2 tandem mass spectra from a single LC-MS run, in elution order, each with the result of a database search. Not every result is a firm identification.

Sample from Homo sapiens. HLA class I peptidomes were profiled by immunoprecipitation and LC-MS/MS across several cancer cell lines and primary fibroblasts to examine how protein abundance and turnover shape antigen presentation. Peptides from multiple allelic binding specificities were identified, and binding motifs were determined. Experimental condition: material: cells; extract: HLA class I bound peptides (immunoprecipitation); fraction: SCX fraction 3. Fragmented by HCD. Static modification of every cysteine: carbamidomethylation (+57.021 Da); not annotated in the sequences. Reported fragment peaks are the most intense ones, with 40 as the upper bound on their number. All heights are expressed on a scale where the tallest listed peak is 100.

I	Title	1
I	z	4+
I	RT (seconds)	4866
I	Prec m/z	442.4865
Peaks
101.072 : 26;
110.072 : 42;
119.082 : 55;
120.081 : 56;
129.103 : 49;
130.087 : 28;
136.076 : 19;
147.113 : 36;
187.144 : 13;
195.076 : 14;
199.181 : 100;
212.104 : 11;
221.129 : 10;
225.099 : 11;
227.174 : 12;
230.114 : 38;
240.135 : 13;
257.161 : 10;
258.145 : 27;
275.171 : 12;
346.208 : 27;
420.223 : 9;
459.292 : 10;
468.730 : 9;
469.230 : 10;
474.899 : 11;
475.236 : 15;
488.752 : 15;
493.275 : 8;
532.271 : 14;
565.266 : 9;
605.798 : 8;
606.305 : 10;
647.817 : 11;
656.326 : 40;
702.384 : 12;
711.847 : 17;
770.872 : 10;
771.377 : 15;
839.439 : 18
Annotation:
m/z 147.113: y1 +K
m/z 275.171: y2 +Q
m/z 346.208: y3 +A
m/z 459.292: y4 +L
m/z 702.384: y6 +N(deam)Q
m/z 839.439: y7 +H
m/z 420.223: y7++
m/z 488.752: y8++ +H
m/z 532.271: y9++ +S
m/z 605.798: y10++ +F
m/z 656.326: y11++ +T
m/z 770.872: y13++ +TQ
m/z 227.174: b2 +LI
m/z 129.103: y1-H2O
m/z 130.087: y1-NH3
m/z 257.161: y2-H2O
m/z 258.145: y2-NH3
m/z 647.817: y11-NH3++
m/z 711.847: y12-NH3++
m/z 199.181: a2
m/z 212.104: internal TQ-H2O
m/z 225.099: internal SH
m/z 230.114: internal TQ
m/z 101.072: imm. Q
m/z 110.072: imm. H
m/z 120.081: imm. F
m/z 606.305: y10++ 13C
m/z 771.377: y13++ 13C
ID: LITQTFSHHN(deam)QLAQK (65%); alternatively LITQTFSHHNQ(deam)LAQK (35%)
The doubt is over which residue is modified.

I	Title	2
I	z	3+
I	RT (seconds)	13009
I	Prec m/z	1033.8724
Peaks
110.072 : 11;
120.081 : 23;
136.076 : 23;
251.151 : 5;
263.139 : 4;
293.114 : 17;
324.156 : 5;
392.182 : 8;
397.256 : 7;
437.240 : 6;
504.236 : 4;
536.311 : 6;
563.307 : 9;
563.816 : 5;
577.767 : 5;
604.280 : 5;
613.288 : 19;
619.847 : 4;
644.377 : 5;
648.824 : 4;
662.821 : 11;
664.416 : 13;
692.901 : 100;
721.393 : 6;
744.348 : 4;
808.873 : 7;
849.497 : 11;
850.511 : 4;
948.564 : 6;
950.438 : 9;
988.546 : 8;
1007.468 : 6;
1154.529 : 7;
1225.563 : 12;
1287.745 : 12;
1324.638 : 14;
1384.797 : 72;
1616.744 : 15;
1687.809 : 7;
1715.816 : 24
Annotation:
m/z 397.256: y3 +HLK
m/z 664.416: y6 +PAV
m/z 849.497: y8 +GQ
m/z 948.564: y9 +V
m/z 1287.745: y12 +PEL
m/z 644.377: y12++
m/z 1384.797: y13 +P
m/z 692.901: y13++
m/z 950.438: b8
m/z 1007.468: b9 +G
m/z 504.236: b9++
m/z 1154.529: b10 +F
m/z 577.767: b10++
m/z 1225.563: b11 +A
m/z 613.288: b11++
m/z 1324.638: b12 +V
m/z 662.821: b12++
m/z 744.348: b13++ +Y
m/z 1616.744: b14 +E
m/z 808.873: b14++
m/z 1715.816: b15 +V
m/z 604.280: b11-H2O++
m/z 1687.809: a15
m/z 251.151: internal HL
m/z 263.139: internal VY
m/z 293.114: internal YE
m/z 324.156: internal PPE
m/z 392.182: internal VYE
m/z 437.240: internal PPEL
m/z 536.311: internal PPELV
m/z 110.072: imm. H
m/z 120.081: imm. F
m/z 136.076: imm. Y
ID: FGRDMETIGFAVYEVPPELVGQPAVHLK (90%)